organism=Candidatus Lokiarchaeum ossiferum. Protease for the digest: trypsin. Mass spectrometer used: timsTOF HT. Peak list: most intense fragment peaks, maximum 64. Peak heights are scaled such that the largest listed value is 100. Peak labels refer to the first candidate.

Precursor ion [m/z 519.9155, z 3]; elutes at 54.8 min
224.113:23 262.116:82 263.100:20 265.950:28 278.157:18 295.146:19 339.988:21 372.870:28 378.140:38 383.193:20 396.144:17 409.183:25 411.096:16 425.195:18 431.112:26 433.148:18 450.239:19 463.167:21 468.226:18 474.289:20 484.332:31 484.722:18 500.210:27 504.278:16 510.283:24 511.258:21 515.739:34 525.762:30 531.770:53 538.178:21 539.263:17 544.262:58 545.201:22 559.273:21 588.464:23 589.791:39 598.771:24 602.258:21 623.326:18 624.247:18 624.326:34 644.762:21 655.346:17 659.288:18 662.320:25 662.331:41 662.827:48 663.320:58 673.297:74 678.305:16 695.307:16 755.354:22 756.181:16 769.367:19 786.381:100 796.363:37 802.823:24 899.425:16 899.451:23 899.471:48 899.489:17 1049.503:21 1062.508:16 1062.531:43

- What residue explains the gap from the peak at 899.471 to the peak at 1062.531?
  gap=163.060; residue=tyrosine (Y); residue mass=163.063

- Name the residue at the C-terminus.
  The residue is lysine (K).

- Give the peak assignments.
  278.16 -> y2 +MK | 544.26 -> y4 +HE | 673.30 -> y5 +E | 786.38 -> y6 +I | 899.47 -> y7 +I | 450.24 -> y7++ | 1062.53 -> y8 +Y | 531.77 -> y8++ | 662.32 -> y10++ +FN | 659.29 -> b5 | 769.37 -> y6-NH3 | 755.35 -> b6-NH3

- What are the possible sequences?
  SFFNYIIEHEMK, firm, 99%